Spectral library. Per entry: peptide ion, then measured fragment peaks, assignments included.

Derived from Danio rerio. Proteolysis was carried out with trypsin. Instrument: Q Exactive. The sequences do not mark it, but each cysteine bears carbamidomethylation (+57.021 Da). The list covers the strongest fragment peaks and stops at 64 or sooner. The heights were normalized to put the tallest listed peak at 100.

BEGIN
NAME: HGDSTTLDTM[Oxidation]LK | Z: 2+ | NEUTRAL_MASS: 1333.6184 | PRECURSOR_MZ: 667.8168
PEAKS
101.071 = 6
110.071 = 100 immonium H
112.051 = 8
129.102 = 54 y1-H2O
130.086 = 21 y1-NH3
136.075 = 13
147.113 = 40 y1
159.091 = 9
167.093 = 6 a2
173.092 = 5
175.118 = 12
183.112 = 8
195.087 = 36 b2
196.064 = 6
197.128 = 6
200.139 = 7
201.123 = 8
215.139 = 9
229.118 = 9
243.133 = 23
260.196 = 14 y2
262.138 = 8
267.111 = 6
292.103 = 7 b3-H2O
292.165 = 6
308.089 = 11
310.116 = 14 b3
310.175 = 34
323.143 = 10
356.218 = 6
357.219 = 11
358.224 = 12
359.134 = 6
424.265 = 7
425.264 = 10
444.281 = 15 y4-CH4SO
481.201 = 8
496.254 = 7
502.213 = 7
508.280 = 14 y4
511.238 = 8
599.239 = 8 b6
603.359 = 6
618.309 = 17
626.811 = 12
634.835 = 9
635.339 = 11
635.816 = 65 precursor-CH4SO++
649.379 = 17
650.311 = 7
658.809 = 9 precursor-H2O++
712.323 = 7 b7
717.378 = 15
816.446 = 10
827.351 = 18 b8
910.392 = 5 b9-H2O
928.393 = 7 b9
961.518 = 9 y9-CH4SO
1011.433 = 7 b10-CH4SO
1075.432 = 6 b10
1076.575 = 8
1133.564 = 20 y11-CH4SO
1140.531 = 6 y10
1197.571 = 8 y11
END
Certainty: 99%

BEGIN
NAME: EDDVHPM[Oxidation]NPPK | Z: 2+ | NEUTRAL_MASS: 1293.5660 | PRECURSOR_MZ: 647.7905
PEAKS
110.071 = 100 immonium H
129.102 = 55 y1-H2O
130.086 = 10 y1-NH3
147.112 = 38 y1
175.119 = 17
185.165 = 10
187.108 = 7
201.123 = 8
204.133 = 9
213.159 = 27
226.155 = 12 y2-H2O
227.065 = 8 b2-H2O
234.145 = 20
237.134 = 16 int. VH
240.133 = 14
244.165 = 35 y2
258.144 = 11
261.156 = 11
276.154 = 13
288.136 = 15
288.202 = 8
308.087 = 12
312.228 = 9
313.230 = 9
323.208 = 11 y3-H2O
335.191 = 37
341.218 = 75 y3
342.091 = 23 b3-H2O
359.136 = 10 int. PM[Oxidation]N
360.103 = 26 b3
360.224 = 7
386.706 = 7 y7-CH4SO++
413.165 = 9
414.279 = 8
416.137 = 7
418.706 = 18 y7++
431.177 = 8
434.260 = 20
435.264 = 29
436.230 = 9
438.234 = 8 y4-NH3
444.133 = 18
455.263 = 14 y4
468.239 = 7 y8++
550.221 = 11
568.234 = 20 a5
578.219 = 19 b5-H2O
583.272 = 8 y10++
583.340 = 12
584.364 = 24
596.228 = 39 b5
606.789 = 13
615.789 = 17 precursor-CH4SO++
629.322 = 16
630.314 = 19
631.289 = 8
635.349 = 74 y6-CH4SO
638.782 = 17 precursor-H2O++
699.347 = 76 y6
772.404 = 9 y7-CH4SO
836.403 = 12 y7
890.365 = 8 b8-CH4SO
936.348 = 9 b8-H2O
954.359 = 20 b8
END
Certainty: 99%

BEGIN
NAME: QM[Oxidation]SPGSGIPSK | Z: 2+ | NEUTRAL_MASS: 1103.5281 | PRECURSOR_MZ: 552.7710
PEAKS
84.045 = 6 immonium Q-NH3
84.081 = 13 immonium K-NH3
86.097 = 21 immonium L/I
101.071 = 7 a1
102.055 = 5
110.071 = 5
129.102 = 23 y1-H2O
130.086 = 7 y1-NH3
136.075 = 8
147.112 = 22 y1
157.097 = 5 int. SP-CO
167.081 = 11 int. SP-H2O
173.128 = 3
175.119 = 8
184.108 = 6
185.092 = 8 int. SP
186.123 = 4
195.076 = 16
196.063 = 9
201.123 = 15
215.138 = 3
216.134 = 4 y2-H2O
224.102 = 3 int. SPG-H2O
229.117 = 4
234.144 = 19 y2
242.113 = 4 int. SPG
244.165 = 7
258.089 = 7 b2-H2O
259.074 = 27 b2-NH3
276.101 = 8 b2
279.133 = 4
281.123 = 3
282.108 = 4
299.134 = 8 b3-CH4SO
313.185 = 10 y3-H2O
331.196 = 100 y3
345.122 = 5 b3-H2O
346.105 = 8 b3-NH3
371.707 = 24 y8++
374.189 = 7
384.224 = 7
412.218 = 9 int. PGSGI
422.213 = 3
471.258 = 6
481.237 = 4
495.252 = 13
499.253 = 5
501.299 = 4 y5
511.765 = 8
534.296 = 3
543.765 = 22 precursor-H2O++
588.335 = 5 y6
599.354 = 5
608.210 = 4
626.220 = 5
643.240 = 9
645.355 = 10 y7
664.341 = 4
692.334 = 7
693.325 = 3
728.337 = 8
742.407 = 21 y8
756.333 = 14 b8-H2O
829.438 = 11 y9
END
Certainty: 99%